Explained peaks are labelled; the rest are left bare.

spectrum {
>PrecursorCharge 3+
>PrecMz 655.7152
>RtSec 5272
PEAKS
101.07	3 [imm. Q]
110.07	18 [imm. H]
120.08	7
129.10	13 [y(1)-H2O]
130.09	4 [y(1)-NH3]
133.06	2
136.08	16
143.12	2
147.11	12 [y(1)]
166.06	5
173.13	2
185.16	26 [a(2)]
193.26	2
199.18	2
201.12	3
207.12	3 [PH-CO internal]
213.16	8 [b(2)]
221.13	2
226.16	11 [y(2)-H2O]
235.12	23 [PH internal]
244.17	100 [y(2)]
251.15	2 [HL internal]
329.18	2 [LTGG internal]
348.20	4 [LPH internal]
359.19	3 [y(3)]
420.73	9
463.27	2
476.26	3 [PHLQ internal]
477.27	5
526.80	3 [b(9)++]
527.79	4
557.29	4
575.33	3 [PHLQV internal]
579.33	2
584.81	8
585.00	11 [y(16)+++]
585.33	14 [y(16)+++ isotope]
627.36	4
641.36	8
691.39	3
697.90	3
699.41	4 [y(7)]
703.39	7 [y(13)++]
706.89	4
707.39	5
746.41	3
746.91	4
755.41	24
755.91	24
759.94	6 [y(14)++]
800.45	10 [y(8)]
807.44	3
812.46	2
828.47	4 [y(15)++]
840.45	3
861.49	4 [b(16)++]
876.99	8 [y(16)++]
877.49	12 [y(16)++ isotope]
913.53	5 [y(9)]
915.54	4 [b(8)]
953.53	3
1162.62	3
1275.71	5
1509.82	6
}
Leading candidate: VLPHLQVQHLTGGLIDPK - firm
Mass error: +1.5 ppm
Explained intensity: 64%
Protein: Envoplakin (EVPL, Q92817)
Position in protein: 1931-1948
Species: Homo sapiens
Precursor neutral mass: 1964.124 Da

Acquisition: organism=Homo sapiens. Sample details: material: saliva; clinical group: healthy; fraction: 8. The fragmentation method was HCD.